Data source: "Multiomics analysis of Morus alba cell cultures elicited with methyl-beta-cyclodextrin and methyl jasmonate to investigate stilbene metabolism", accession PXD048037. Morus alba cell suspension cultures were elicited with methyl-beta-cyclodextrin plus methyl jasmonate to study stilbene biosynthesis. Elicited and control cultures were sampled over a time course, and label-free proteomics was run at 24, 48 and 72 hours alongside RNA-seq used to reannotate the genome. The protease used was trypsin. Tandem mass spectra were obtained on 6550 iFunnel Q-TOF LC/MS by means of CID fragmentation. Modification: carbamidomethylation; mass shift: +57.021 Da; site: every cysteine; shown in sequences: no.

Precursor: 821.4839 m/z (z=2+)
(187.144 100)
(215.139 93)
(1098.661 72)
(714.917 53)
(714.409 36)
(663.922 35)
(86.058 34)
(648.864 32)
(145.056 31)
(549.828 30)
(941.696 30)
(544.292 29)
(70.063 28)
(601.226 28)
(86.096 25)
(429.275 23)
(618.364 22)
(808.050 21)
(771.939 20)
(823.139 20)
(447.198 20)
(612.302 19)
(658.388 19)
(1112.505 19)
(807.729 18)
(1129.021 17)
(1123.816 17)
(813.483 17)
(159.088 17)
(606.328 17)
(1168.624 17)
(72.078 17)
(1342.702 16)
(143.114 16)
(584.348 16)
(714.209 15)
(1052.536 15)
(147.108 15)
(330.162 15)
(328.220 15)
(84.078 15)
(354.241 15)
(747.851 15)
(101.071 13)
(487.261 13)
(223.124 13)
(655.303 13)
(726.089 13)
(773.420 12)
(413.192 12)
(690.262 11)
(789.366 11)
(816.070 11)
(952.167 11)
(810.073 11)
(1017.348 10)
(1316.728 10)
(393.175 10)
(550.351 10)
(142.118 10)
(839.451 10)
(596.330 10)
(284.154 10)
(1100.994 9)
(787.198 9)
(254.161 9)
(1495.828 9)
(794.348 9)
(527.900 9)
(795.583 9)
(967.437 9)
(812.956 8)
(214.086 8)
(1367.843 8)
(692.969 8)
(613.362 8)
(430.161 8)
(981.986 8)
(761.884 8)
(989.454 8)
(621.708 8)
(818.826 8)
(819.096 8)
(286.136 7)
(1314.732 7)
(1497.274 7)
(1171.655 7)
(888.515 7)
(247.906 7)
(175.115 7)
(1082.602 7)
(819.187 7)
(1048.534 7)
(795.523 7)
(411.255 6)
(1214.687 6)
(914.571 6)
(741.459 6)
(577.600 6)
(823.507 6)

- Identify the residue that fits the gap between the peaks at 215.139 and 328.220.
  The match is leucine or isoleucine (L/I): gap 113.081, residue mass 113.084.

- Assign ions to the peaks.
  a2 = 187.144, b2 = 215.139, y9 = 1098.661, y12²⁺ isotope = 714.917, y12²⁺ = 714.409, y11-H2O²⁺ = 648.864, y9²⁺ = 549.828, b5 = 544.292, immonium P = 70.063, immonium L/I = 86.096, b4 = 429.275, immonium V = 72.078, LTD internal = 330.162, b3 = 328.220, b13 = 1495.828, prec-NH3²⁺ = 812.956, y11 = 1314.732, y7 = 888.515, b4-H2O = 411.255, y6 = 741.459

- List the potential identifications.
  #1 TLLTDPIFRPLVEK [0.99]

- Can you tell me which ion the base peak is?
  m/z 187.144 is assigned as a2, that is, the first 2 residues (TL), charge 1+, minus CO.

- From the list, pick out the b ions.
  b2, b3, b4, b5 and b13.

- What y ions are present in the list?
  y6, y7, y9, y11 and y12.

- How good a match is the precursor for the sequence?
  A theoretical m/z of 821.4823 puts the error at +1.9 ppm.